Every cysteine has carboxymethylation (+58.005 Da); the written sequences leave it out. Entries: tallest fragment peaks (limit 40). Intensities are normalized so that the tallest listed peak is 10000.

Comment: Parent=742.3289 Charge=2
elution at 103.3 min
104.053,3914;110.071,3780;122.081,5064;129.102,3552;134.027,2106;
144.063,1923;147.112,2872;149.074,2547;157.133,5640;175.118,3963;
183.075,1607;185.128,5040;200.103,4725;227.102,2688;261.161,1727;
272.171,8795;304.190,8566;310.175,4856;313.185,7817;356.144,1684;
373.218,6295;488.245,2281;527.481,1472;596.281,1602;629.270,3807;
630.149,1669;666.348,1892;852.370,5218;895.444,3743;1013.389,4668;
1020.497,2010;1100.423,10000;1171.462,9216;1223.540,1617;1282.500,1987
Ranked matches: {"LAQASCSNYDTPR": "99%"}
PTMs: only the fixed ones; Error: +1.6 ppm; Bonds covered: 9 of 12; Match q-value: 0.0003; Measured neutral mass: 1482.643 Da; Residues whose order the peaks leave open: L1-A2, S7-Y9
Marked peaks: y9 = 1100.423; y10 = 1171.462; y2 = 272.171; b3 = 313.185; y3 = 373.218; a2 = 157.133; y7 = 852.370; b2 = 185.128; int. AQ = 200.103; y8 = 1013.389; y1 = 175.118; y4 = 488.245; y11-NH3 = 1282.500

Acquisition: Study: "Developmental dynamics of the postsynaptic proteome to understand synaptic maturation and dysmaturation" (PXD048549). Species listed for the study: Callithrix jacchus and Mus musculus. Sample conditions: health: normal; time: adult; extract: postsynaptic density fraction. Protease for the digest: trypsin. Which instrument and fragmentation? Q Exactive HF-X and HCD.